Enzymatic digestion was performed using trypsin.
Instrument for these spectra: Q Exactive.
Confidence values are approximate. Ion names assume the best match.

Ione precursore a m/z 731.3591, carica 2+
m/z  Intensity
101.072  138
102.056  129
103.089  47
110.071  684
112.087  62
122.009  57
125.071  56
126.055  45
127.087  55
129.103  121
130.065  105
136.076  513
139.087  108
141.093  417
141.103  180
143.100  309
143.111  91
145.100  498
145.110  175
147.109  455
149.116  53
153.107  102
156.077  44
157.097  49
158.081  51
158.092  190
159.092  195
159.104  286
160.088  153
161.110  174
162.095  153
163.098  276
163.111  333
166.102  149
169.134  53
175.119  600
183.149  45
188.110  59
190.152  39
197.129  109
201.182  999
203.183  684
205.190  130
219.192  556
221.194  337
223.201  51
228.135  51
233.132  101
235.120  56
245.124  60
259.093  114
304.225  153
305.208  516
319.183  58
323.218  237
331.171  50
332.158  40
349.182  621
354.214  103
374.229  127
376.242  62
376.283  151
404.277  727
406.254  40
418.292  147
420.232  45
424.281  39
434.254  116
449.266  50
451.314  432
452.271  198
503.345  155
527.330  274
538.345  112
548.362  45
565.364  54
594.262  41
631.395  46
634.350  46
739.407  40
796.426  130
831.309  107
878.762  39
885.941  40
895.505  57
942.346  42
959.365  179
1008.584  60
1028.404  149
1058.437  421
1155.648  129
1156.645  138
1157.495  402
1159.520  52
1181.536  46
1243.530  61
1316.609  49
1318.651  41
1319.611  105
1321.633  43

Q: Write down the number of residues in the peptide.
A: Length: 10 residues.

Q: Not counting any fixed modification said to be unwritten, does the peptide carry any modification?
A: Yes, this peptide has an iTRAQ 8-plex tag on the N-terminus and methylthio (MMTS) blocking on C4.

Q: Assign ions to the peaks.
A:
ion	m/z
b1	404.277
y3	349.182
y1	175.119
y9	1058.437
y1-NH3	158.092
y8	959.365
b2	503.345
a1	376.283
imm(Q)	101.072
y7	831.309
imm(R-NH3)	112.087
y2-NH3	245.124
y3-H2O	331.171
y8-NH3	942.346
y3-NH3	332.158

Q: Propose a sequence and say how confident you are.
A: (itraq8)-VVQC(mmts)AFDSSR 0.98

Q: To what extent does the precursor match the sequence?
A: The deviation from the calculated m/z of 731.3602 is -1.5 ppm.